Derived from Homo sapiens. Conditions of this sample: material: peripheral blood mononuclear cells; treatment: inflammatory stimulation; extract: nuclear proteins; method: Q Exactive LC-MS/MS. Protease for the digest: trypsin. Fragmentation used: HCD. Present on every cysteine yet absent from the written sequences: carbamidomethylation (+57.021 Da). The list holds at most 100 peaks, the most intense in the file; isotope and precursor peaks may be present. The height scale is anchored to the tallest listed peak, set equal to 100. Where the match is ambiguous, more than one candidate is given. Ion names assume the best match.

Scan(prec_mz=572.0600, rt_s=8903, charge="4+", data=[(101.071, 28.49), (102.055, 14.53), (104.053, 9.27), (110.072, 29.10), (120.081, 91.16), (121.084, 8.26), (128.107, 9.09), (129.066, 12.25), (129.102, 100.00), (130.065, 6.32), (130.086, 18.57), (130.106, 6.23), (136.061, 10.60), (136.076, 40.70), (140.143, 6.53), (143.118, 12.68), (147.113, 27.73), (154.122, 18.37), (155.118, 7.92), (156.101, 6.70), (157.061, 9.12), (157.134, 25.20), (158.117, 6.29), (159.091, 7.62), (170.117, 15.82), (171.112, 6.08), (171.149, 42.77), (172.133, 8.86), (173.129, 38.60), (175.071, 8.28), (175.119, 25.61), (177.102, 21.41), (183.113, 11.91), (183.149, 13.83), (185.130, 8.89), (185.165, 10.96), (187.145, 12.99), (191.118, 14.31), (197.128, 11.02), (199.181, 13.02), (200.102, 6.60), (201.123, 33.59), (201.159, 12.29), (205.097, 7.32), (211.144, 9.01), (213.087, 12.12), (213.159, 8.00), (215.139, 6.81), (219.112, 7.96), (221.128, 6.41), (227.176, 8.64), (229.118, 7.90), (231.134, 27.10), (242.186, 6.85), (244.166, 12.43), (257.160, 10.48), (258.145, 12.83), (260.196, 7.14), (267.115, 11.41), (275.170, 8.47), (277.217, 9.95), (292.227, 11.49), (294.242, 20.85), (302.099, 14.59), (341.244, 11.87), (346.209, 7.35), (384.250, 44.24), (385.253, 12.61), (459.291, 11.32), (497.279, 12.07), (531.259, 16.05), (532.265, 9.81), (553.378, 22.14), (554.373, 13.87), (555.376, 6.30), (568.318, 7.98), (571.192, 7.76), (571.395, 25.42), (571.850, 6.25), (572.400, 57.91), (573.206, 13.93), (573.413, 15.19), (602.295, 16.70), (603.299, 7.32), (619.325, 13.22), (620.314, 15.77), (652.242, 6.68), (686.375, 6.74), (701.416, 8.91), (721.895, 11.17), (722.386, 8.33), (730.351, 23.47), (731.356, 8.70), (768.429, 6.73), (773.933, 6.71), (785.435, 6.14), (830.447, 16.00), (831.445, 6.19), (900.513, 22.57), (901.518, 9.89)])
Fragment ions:
101.071,Q immonium
102.055,E immonium
104.053,M immonium
129.102,y1-H2O
130.086,y1-NH3
130.106,y1-H2O isotope
147.113,y1
183.113,b2-NH3
257.160,y2-H2O
258.145,y2-NH3
275.170,y2
346.209,y3
459.291,y4
531.259,b5
532.265,b5 isotope
602.295,b6
603.299,b6 isotope
686.375,y12++
701.416,y6
721.895,y13++
730.351,b7
731.356,b7 isotope
900.513,y8
901.518,y8 isotope
Matches:
1) KAMEAAQLADDLKAQLELAQK	0.99
Mods: none; Molecular formula: C98H169N27O33S; Monoisotopic mass: 2284.2097 Da; Intensity explained: 26%; Bond coverage: 11 of 20; Protein: E3 ubiquitin-protein ligase BRE1A (RNF20, Q5VTR2); Location: 836-856; Organism: Homo sapiens; Measured neutral mass: 2284.211 Da; Order not shown by the fragments: K1-A5, D10-K13, A14-Q15, L16-E17